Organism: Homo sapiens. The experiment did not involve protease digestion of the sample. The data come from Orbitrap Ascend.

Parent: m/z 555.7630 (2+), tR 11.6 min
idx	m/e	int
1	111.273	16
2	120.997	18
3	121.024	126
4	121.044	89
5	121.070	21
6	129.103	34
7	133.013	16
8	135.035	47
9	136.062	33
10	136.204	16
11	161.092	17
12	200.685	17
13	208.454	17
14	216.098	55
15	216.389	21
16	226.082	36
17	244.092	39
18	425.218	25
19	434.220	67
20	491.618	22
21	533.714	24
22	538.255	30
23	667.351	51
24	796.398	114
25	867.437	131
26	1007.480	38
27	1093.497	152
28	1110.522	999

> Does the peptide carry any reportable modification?
No, nothing to report.

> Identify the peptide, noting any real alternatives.
NEAENKRSY
Certainty: 0.99

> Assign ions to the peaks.
* 216.098 = a2
* 226.082 = b2-18
* 244.092 = b2
* 425.218 = y3
* 434.220 = y7^2
* 667.351 = y5
* 796.398 = y6
* 867.437 = y7
* 1110.522 = precursor

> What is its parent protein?
tRNA dimethylallyltransferase (TRIT1, Q9H3H1), residues 386 to 394.

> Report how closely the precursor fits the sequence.
The calculated m/z comes out at 555.7624, for an error of +1.2 ppm.

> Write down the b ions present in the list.
b2.

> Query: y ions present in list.
y3, y5, y6 and y7.